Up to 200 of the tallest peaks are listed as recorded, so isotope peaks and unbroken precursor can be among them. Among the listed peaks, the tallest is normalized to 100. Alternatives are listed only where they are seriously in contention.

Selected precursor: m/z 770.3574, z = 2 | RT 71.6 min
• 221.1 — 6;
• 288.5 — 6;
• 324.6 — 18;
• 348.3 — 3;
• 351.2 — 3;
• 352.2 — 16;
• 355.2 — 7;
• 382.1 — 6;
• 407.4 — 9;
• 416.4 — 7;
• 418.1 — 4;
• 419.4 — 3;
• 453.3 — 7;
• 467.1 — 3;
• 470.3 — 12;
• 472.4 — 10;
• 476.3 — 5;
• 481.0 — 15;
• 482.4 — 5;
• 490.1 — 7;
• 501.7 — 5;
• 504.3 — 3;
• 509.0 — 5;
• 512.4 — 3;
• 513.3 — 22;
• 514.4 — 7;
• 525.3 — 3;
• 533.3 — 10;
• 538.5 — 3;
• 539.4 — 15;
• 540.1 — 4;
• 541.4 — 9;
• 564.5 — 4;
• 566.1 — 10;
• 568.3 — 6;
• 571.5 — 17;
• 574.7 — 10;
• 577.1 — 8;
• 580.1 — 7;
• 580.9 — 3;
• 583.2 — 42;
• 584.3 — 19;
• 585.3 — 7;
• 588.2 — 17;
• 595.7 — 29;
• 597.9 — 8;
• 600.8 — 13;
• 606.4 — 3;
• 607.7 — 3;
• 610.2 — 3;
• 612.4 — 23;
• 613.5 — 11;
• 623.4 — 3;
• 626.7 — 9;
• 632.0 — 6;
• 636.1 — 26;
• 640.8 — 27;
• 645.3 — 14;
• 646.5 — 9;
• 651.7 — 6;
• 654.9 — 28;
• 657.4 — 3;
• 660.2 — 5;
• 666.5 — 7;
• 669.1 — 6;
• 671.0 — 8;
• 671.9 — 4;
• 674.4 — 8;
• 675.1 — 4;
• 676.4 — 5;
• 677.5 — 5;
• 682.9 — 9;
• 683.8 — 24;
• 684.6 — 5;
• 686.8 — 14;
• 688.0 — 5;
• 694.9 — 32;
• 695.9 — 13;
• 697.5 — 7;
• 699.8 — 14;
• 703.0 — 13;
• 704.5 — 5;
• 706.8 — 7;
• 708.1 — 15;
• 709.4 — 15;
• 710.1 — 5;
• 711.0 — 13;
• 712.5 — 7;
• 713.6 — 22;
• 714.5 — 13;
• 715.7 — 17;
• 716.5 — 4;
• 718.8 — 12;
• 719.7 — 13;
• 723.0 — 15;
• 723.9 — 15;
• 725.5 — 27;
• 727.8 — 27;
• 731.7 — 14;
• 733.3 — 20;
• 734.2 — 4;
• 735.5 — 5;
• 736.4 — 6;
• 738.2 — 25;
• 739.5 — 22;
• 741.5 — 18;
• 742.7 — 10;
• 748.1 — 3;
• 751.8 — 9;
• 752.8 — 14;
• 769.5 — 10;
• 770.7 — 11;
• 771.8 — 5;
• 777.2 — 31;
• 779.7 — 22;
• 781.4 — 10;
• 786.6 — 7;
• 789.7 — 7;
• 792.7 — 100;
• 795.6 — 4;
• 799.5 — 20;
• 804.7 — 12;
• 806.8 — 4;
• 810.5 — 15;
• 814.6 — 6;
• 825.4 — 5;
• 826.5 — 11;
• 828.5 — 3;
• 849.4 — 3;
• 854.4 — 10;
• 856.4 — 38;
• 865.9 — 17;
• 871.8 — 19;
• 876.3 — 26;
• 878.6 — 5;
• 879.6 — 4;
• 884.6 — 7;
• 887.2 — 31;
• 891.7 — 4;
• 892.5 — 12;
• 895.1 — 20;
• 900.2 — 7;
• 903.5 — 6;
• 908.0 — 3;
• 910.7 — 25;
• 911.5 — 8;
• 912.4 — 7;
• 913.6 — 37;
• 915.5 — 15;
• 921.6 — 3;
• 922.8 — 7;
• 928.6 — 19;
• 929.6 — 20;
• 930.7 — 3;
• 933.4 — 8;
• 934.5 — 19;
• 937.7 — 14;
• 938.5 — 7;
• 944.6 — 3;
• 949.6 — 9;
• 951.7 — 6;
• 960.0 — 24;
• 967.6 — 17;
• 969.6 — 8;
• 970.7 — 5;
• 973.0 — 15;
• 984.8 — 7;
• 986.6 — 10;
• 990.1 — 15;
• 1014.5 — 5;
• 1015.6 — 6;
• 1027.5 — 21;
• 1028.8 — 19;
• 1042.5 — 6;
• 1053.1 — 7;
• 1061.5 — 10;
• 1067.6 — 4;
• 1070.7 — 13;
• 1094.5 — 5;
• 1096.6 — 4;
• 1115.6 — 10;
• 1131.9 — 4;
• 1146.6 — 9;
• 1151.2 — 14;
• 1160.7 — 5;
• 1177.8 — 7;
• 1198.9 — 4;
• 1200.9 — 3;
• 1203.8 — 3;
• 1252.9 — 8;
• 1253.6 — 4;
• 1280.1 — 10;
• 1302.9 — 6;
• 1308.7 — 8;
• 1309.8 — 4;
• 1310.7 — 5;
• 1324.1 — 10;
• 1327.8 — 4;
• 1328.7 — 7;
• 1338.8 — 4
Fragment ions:
- y4+, 470.3
- y5+ +T, 571.5
- y7+ +DL, 799.5
- y8+ +E, 928.6
- y9+ +V, 1027.5
- y10++ +H, 583.2
- b4+, 513.3
- b5+ +V, 612.4
- b6+ +E, 741.5
- b7+ +D, 856.4
- b8+ +L, 969.6
- b9+ +T, 1070.7
- b11+ +EQ, 1327.8
- b11-NH3+, 1310.7
- a3+, 348.3
- b5+ M+1, 613.5
- b6+ M+1, 742.7
- b8+ M+1, 970.7
Putative peptide: LFDHVEDLTEQHG
How sure: confident
Formula: C67H98N18O24 | Calculated mass: 1538.7001 Da | Mass error: +0.1 ppm | Intensity explained: 13% | Bonds covered: 8 of 12 | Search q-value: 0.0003 | Measured neutral mass: 1538.700 Da | Residues whose order the peaks leave open: L1-D3, E10-Q11, H12-G13

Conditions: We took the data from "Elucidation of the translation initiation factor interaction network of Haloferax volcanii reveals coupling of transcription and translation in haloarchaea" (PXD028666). The specimen is from Haloferax volcanii. Sample details: material: cytoplasmic extract, nickel affinity eluate; extract: His6-tag co-affinity isolation, tryptic digest. Enzyme used for proteolysis: trypsin. Mass spectrometer LTQ Orbitrap Velos, fragmentation CID. Low-resolution MS/MS; allow 0.5 m/z on fragment masses.